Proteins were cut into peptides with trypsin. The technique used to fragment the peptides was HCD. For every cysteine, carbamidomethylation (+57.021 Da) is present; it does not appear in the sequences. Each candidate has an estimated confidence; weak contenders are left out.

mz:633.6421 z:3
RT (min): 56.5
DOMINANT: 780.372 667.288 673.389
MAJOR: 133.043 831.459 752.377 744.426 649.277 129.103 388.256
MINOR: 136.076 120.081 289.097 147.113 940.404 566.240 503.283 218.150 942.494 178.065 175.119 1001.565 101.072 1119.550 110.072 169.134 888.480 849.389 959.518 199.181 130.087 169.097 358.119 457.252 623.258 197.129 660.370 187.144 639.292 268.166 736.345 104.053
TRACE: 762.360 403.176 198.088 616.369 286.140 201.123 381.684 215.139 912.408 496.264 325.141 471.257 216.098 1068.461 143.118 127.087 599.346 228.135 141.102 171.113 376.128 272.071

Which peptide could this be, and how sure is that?
1. RDMYTICQSAGLDGLAK, near certain, 99%

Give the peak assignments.
147.113 y_1, 218.150 y_2, 388.256 y_4, 503.283 y_5, 616.369 y_6, 673.389 y_7, 744.426 y_8, 831.459 y_9, 959.518 y_10, 1119.550 y_11, 403.176 b_3, 566.240 b_4, 667.288 b_5, 780.372 b_6, 940.404 b_7, 1068.461 b_8, 129.103 y_1-H2O, 130.087 y_1-NH3, 201.123 y_2-NH3, 599.346 y_6-NH3, 942.494 y_10-NH3, 471.257 y_10-H2O²⁺, 649.277 b_5-H2O, 325.141 b_5-H2O²⁺, 762.360 b_6-H2O, 381.684 b_6-H2O²⁺, 639.292 a_5, 752.377 a_6, 912.408 a_7, 143.118 GL-CO internal, 171.113 GL internal, 187.144 TI-CO internal, 197.129 TI-H2O internal, 198.088 QS-H2O internal, 215.139 TI internal, 216.098 QS internal, 286.140 GLD internal, 289.097 CQ internal, 358.119 CQS-H2O internal, 376.128 CQS internal, 101.072 Imm-Q, 104.053 Imm-M, 133.043 Imm-C(cam), 136.076 Imm-Y

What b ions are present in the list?
b3, b4, b5, b6, b7 and b8.

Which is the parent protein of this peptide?
Transcription elongation factor SPT6 (SUPT6H, Q7KZ85), residues 521 to 537.